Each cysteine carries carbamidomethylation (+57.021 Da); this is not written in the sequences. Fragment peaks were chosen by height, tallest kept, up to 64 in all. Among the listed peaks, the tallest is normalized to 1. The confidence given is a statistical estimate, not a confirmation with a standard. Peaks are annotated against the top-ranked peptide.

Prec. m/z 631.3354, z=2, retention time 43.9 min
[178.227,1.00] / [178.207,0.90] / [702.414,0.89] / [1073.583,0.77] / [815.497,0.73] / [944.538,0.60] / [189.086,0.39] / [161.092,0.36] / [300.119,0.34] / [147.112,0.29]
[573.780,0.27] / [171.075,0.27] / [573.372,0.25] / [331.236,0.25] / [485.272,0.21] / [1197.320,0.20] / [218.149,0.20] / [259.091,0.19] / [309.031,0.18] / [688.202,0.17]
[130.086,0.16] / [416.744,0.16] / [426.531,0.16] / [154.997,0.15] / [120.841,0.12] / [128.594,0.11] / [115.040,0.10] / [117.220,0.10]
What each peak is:
y1 +K	147.11
y2 +A	218.15
y3 +L	331.24
y4 +K(+114.04)	573.37
y5 +E	702.41
y6 +I	815.50
y7 +E	944.54
y8 +E	1073.58
b2 +TS	189.09
y1-17	130.09
b2-18	171.08
b3-18	300.12
a2	161.09
internal EE	259.09
internal IEK(+114.04)	485.27
Hits:
1. TSEEIEK(+114.04)LAK [99%]
Modified residues: a diglycine remnant of ubiquitin on K7
Elemental formula: C53H92N14O21
Precursor mass error: +0.1 ppm
Share of listed intensity explained: 62%
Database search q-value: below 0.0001

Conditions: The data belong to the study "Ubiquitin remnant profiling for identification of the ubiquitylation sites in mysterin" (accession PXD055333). Sample organism: Homo sapiens. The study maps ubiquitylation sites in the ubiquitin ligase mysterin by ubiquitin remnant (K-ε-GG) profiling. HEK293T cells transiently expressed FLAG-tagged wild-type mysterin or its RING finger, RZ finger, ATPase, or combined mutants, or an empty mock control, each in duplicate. The sample was digested using trypsin. Run on Orbitrap Fusion Lumos, fragmented with HCD.